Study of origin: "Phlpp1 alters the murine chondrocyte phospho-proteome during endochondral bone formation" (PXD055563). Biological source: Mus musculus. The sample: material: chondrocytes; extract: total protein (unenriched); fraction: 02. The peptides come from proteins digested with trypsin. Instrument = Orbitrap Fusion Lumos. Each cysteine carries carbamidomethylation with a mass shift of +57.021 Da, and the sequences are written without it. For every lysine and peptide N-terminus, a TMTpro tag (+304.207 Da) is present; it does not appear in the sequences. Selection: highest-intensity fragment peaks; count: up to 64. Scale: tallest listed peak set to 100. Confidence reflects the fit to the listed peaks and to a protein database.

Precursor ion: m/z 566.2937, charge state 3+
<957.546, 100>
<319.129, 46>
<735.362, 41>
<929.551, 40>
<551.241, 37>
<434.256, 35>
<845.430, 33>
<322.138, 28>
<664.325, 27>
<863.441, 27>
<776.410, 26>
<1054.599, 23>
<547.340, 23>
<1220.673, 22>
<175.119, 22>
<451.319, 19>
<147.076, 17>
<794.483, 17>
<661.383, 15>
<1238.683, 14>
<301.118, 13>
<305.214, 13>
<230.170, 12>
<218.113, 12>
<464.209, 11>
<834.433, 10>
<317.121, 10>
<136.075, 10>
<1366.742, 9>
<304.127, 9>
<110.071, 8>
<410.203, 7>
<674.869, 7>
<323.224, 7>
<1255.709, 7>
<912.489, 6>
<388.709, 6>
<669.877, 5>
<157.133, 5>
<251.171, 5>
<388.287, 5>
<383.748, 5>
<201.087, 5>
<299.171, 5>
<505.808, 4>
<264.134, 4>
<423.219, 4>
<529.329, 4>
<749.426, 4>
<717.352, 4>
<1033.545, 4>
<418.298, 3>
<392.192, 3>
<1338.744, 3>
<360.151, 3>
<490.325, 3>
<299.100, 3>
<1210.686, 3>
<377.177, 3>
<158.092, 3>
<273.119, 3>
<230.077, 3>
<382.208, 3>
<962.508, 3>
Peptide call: ELNDSVALSSSDR
Chance of being right: 0.99
Alternatives: none found
Calculated monoisotopic mass: 1695.8600 Da
Precursor error: -0.4 ppm
Explained intensity: 40%
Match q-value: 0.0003
Protein: Nuclear pore complex protein Nup155 (Nup155, Q99P88)
Protein positions: 1228-1240
Fragment annotation:
y1 175.119
y3 377.177
y4 464.209
y5 551.241
y6 664.325
y7 735.362
y8 834.433
b1 434.256
b2 547.340
b3 661.383
b4 776.410
b5 863.441
b6 962.508
b7 1033.545
y1-17 158.092
y2-17 273.119
y3-17 360.151
y7-18 717.352
b2-18 529.329
b5-18 845.430
whole tag 305.214